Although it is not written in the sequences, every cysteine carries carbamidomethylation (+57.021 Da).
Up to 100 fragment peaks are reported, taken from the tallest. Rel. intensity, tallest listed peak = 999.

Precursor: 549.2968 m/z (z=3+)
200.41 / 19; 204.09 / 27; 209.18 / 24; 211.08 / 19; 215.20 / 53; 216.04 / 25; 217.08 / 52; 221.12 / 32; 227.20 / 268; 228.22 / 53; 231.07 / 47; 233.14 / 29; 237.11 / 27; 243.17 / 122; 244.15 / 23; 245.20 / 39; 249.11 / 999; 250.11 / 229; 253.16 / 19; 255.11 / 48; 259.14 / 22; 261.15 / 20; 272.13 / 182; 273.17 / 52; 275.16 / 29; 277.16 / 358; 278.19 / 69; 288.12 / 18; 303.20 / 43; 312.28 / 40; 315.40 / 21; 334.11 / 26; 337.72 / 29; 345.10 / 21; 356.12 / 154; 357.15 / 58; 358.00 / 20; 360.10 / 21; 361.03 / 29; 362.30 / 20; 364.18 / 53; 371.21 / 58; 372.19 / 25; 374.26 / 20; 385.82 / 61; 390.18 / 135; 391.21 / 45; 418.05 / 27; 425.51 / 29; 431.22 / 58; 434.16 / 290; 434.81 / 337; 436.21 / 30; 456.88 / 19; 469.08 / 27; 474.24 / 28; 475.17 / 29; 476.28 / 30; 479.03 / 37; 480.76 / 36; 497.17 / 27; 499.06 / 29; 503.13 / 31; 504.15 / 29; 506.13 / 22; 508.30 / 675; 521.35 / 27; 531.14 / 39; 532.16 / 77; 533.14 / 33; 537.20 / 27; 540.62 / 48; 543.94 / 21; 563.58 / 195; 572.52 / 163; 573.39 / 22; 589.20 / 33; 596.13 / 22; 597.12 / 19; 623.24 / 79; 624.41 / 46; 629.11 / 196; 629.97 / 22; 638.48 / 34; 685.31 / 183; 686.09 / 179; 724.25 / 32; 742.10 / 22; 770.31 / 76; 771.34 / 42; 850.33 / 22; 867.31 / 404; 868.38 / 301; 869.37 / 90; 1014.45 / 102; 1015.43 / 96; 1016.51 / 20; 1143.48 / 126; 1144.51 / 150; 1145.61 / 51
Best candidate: YILIEFPFDHVPR
Match confidence: near certain
Alternatives: -
Formula: C81H116N18O19
Monoisotopic mass: 1644.8664 Da
Precursor error: +1.3 ppm
Bond coverage: 9 of 12
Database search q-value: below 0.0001
Order not shown by the fragments: Y1-I2, P12-R13
Ion assignments: y2 272.13 | y3 371.21 | y4 508.30 | y5 623.24 | y6 770.31 | y7 867.31 | y7 2+ 434.16 | y8 1014.45 | y9 1143.48 | y9 2+ 572.52 | y11 2+ 685.31 | b2 277.16 | b2-H2O 259.14 | a2 249.11 | b3 or b6 2+ 390.18 | y6 isotope 771.34

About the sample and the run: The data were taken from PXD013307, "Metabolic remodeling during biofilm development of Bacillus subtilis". Sample source (organism): Bacillus subtilis subsp. subtilis NCIB 3610 = ATCC 6051 = DSM 10. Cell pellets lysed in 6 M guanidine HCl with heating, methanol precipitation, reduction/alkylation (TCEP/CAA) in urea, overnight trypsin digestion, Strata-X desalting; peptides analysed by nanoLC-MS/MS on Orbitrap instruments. Recorded for this sample: strain: NCIB 3610; material: pellicle biofilm cells; time: 32 h. Cleaved with trypsin. Ions fragmented via HCD. MS2 resolution: low (0.5 m/z tolerance).